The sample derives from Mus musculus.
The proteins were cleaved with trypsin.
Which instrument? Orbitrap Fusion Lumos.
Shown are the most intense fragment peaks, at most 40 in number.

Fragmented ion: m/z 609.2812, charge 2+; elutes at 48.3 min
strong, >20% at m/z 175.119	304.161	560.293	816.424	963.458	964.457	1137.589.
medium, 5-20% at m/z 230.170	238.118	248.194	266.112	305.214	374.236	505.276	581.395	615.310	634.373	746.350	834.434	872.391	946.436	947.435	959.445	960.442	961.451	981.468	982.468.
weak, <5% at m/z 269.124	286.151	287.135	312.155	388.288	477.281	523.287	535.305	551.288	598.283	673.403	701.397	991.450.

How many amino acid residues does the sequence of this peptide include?
7 residues in total.

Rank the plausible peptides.
1. [+304.2071]-S[+79.9663]MPVDER | firm, 99%

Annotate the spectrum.
175.119 is y1 | 286.151 is y2-H2O | 287.135 is y2-NH3 | 304.161 is y2 | 305.214 is intact tag | 312.155 is int PVD | 505.276 is b2-H3PO4 | 560.293 is precursor-H3PO4 2+ | 598.283 is y5-NH3 | 615.310 is y5 | 701.397 is b4-H3PO4 | 746.350 is y6 | 816.424 is b5-H3PO4

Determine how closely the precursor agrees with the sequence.
By calculation the m/z is 609.2815, which means an error of -0.4 ppm.

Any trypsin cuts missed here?
No missed sites.